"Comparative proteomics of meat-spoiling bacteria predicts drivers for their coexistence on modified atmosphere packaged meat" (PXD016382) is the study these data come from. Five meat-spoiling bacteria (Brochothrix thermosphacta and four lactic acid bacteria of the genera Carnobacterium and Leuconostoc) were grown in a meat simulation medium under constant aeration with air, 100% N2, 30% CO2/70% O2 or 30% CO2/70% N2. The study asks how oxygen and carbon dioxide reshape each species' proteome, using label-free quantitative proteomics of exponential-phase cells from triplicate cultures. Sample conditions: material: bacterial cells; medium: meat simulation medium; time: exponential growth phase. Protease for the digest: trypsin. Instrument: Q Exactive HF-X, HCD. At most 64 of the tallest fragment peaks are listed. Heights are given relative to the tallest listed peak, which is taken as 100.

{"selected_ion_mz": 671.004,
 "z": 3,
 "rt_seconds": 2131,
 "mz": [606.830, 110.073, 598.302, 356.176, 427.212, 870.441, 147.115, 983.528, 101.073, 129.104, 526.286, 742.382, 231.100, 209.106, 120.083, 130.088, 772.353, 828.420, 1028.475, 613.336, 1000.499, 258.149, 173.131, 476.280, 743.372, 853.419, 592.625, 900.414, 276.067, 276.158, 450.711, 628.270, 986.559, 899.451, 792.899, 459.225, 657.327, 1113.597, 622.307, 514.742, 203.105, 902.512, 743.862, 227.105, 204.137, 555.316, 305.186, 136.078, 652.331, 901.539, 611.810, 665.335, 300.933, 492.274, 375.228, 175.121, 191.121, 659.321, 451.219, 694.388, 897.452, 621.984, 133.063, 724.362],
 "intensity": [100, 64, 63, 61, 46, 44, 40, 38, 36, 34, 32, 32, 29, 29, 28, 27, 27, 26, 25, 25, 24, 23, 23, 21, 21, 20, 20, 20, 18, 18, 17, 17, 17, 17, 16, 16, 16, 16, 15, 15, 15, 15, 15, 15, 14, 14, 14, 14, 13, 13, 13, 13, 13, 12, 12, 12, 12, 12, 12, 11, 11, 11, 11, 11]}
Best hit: FAHAVMDQQLQEHTVEK
Certainty: 99%
Molecular formula: C87H135N25O28S
Theoretical neutral mass: 2009.9629 Da
Backbone bonds with an ion: 16 of 16
Residues the ladder does not order: none
Interpreted peaks: 101.073: imm. Q | 110.073: imm. H | 120.083: imm. F | 129.104: y1-H2O | 130.088: y1-NH3 | 147.115: y1 | 191.121: a2 | 209.106: AH internal | 258.149: y2-H2O | 276.158: y2 | 356.176: b3 | 375.228: y3 | 427.212: b4 | 450.711: b8 2+ | 476.280: y4 | 514.742: b9 2+ | 526.286: b5 | 598.302: y15 3+ | 611.810: y10-NH3 2+ | 613.336: y5 | 621.984: y16 3+ | 657.327: b6 | 665.335: parent-NH3 3+ | 742.382: y6 | 772.353: b7 | 792.899: y13 2+ | 828.420: y14 2+ | 853.419: y7-NH3 | 870.441: y7 | 900.414: b8 | 983.528: y8 | 1028.475: b9